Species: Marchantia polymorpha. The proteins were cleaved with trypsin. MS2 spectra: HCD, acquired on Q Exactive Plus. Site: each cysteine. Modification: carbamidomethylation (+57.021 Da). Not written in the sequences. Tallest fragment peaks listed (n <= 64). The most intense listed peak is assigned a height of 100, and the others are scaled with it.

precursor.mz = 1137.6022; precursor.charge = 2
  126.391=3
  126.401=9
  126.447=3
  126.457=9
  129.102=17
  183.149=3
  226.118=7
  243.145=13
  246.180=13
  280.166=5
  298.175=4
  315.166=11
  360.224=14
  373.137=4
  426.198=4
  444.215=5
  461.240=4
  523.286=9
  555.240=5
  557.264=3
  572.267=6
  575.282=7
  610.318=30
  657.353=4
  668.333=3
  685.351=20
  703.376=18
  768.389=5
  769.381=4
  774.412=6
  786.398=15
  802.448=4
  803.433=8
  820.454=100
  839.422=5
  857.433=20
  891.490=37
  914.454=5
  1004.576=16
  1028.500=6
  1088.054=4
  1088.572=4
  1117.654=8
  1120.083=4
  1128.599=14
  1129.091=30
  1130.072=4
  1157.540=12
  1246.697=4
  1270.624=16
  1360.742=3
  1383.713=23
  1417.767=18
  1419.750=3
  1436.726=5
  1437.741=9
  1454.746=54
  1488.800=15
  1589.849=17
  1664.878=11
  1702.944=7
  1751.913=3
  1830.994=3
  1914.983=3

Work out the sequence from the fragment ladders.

The precursor, m/z 1137.6022 with charge state 2+, has neutral mass 2273.190 Da.

Beginning at water plus a proton (19.018), read the y ions from the C-terminus:
y2 246.180: +227.162 = a gap that fits K + V (order open)
y3 360.224: +114.044 = N
y4 523.286: +163.062 = Y
y5 610.318: +87.032 = S
y7 820.454: +210.136 = a gap that fits L/I + P (order open)
y8 891.490: +71.036 = A
y9 1004.576: +113.086 = L/I
y10 1117.654: +113.078 = L/I
y11 1246.697: +129.043 = E
y12 1360.742: +114.045 = N
y13 1417.767: +57.025 = G
y14 1488.800: +71.033 = A
y15 1589.849: +101.049 = T
y16 1702.944: +113.095 = L/I
y17 1830.994: +128.050 = Q
Gap from the last y ion to MH+: 443.20 = a gap, left open

Starting from a proton (1.007), the b series reads from the N-terminus:
b 315.166: +314.159 = a gap that fits K + W (order open)
b 572.267: +257.101 = a gap that fits A + W, or C(+57.02) + P, or E + Q (order open)
b 685.351: +113.084 = L/I
b 786.398: +101.047 = T
b 857.433: +71.035 = A
b 914.454: +57.021 = G
b 1028.500: +114.046 = N
b 1157.540: +129.040 = E
b 1270.624: +113.084 = L/I
b 1383.713: +113.089 = L/I
b 1454.746: +71.033 = A
b 1664.878: +210.132 = a gap that fits L/I + P (order open)
b 1751.913: +87.035 = S
b 1914.983: +163.070 = Y
Taking water and the last b ion from MH+ leaves 341.20 = a gap, left open

Joining the ladders at b 315.166 and y 1830.994: 129.04 = E

So far the sequence reads [314.159]EQLTAGNELLA[210.132]SYN[227.162], with masses in place of the unread parts. L is written for L/I.

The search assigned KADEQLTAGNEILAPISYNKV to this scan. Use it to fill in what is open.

314.159 = KAD (calculated 314.159)
210.132 = PI (calculated 210.137)
227.162 = KV (calculated 227.163)
Peptide mass: 2273.190 Da (calculated).

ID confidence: confident, 99%
Marked peaks:
mz,ion
243.145,internal-NK
246.180,y2
280.166,internal-PIS-H2O
298.175,internal-PIS
315.166,b3
360.224,y3
373.137,internal-DEQ
426.198,b4-H2O
461.240,internal-PISY
523.286,y4
555.240,b5-NH3
572.267,b5
575.282,internal-PISYN
610.318,y5
657.353,a6
685.351,b6
703.376,internal-PISYNK
768.389,b7-H2O
786.398,b7
802.448,y7-H2O
803.433,y7-NH3
820.454,y7
839.422,b8-H2O
857.433,b8
891.490,y8
914.454,b9
1004.576,y9
1028.500,b10
1117.654,y10
1128.599,prec-H2O²⁺
1129.091,prec-NH3²⁺
1157.540,b11
1246.697,y11
1270.624,b12
1360.742,y12
1383.713,b13
1417.767,y13
1436.726,b14-H2O
1454.746,b14
1488.800,y14
1589.849,y15
1664.878,b16
1702.944,y16
1751.913,b17
1830.994,y17
1914.983,b18